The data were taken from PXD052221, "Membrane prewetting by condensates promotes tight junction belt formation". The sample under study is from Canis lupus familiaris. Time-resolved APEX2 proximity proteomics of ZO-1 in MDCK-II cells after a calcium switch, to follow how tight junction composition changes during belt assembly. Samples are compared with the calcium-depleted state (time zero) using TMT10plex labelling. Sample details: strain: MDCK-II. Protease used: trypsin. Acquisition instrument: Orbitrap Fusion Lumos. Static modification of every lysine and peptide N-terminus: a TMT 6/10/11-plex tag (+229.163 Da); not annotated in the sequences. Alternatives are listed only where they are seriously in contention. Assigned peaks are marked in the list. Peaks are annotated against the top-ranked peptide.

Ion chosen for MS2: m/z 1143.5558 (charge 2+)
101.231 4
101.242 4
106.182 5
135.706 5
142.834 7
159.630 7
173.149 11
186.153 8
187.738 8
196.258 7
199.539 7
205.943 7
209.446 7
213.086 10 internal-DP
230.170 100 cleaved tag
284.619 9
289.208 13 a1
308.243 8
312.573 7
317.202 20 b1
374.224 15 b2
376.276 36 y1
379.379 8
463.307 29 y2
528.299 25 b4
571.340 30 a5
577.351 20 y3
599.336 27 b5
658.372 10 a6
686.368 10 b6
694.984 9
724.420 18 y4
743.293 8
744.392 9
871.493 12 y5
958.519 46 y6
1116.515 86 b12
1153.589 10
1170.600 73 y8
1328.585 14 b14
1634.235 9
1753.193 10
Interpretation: SGPGASGGGSGDPDSFFNSK, 99%
PTMs: only the fixed ones; Chemical formula: C92[13C]8H150N24[15N]2O35; Precursor mass error: +0.2 ppm; Matched intensity: 77%; Bonds covered: 12 of 19; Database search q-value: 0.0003; Measured neutral mass: 2285.097 Da